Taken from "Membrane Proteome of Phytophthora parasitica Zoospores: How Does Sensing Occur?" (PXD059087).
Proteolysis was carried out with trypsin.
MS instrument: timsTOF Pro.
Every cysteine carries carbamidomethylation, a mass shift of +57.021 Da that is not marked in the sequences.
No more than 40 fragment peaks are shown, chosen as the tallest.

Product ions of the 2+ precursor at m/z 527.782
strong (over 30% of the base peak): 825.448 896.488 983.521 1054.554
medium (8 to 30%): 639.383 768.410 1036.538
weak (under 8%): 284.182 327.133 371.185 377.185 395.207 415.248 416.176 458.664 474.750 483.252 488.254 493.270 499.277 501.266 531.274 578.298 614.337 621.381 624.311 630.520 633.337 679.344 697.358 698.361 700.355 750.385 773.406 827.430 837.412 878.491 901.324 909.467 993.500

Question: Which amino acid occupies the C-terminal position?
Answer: That is lysine (K).

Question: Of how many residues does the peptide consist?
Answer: Number of residues: 10.

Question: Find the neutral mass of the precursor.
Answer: The calculation (m/z − 1.00728) × 2 returns 1053.549 Da.

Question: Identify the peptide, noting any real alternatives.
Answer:
  ASAGELLEHK | near certain

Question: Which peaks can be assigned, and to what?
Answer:
mz,ion
639.383,y5
768.410,y6
825.448,y7
896.488,y8
983.521,y9
416.176,b5
395.207,y3-18
621.381,y5-18
483.252,y9-18(2+)
1054.554,precursor

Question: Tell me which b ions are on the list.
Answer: b5.

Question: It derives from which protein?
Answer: non-specific serine/threonine protein kinase (AM587_10005270, W2GJQ0), residues 300 to 309.

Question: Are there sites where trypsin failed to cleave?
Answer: Count: 0.